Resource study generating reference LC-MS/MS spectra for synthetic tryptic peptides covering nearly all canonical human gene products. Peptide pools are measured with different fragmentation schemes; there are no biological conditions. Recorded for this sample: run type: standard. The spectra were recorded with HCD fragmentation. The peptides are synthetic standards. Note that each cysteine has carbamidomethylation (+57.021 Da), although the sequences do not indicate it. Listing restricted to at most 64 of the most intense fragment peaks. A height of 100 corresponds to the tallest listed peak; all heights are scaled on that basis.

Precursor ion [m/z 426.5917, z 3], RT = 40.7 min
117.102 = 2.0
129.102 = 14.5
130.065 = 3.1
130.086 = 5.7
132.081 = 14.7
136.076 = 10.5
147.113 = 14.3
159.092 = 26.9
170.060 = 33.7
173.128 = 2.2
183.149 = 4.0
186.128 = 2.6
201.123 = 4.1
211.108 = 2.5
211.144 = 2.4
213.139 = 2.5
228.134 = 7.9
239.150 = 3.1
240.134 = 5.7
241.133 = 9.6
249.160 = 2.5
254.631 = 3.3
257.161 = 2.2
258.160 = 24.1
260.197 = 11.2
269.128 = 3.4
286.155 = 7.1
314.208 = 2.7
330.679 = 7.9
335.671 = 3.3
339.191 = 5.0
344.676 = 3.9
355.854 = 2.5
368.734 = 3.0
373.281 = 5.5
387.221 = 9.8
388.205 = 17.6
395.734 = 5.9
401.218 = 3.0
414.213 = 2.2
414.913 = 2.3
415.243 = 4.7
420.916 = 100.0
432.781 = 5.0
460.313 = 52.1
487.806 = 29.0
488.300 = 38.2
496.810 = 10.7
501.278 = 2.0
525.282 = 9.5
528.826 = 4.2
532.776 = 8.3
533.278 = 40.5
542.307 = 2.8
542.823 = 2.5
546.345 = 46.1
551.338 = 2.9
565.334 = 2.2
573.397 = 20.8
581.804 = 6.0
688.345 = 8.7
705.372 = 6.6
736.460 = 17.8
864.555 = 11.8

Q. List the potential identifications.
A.
* WVQKYISLLK - 99%

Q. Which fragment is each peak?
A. 420.92 -> prec-NH3+++ | 460.31 -> y4 | 546.35 -> y9++ | 488.30 -> y8-NH3++ | 487.81 -> y8-H2O++ | 159.09 -> Imm-W | 258.16 -> a2 | 573.40 -> y5 | 736.46 -> y6 | 129.10 -> y1-H2O | 147.11 -> y1 | 864.56 -> y7 | 260.20 -> y2 | 496.81 -> y8++ | 136.08 -> Imm-Y | 525.28 -> b4-NH3 | 688.35 -> b5-NH3 | 228.13 -> int. VQ | 286.16 -> b2 | 705.37 -> b5 | 130.09 -> y1-NH3 | 373.28 -> y3 | 432.78 -> y7++ | 201.12 -> int. IS | 344.68 -> b5-NH3++ | 401.22 -> b6-NH3++ | 368.73 -> y6++ | 542.31 -> b4 | 314.21 -> int. ISL | 414.21 -> b3 | 173.13 -> int. IS-CO | 257.16 -> int. QK | 501.28 -> b8-NH3++

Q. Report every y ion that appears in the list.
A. y1, y2, y3, y4, y5, y6, y7, y8 and y9.

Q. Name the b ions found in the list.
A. b2, b3, b4 and b5.

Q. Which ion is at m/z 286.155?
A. m/z 286.155, ion b2, the first 2 residues (WV), charge 1+.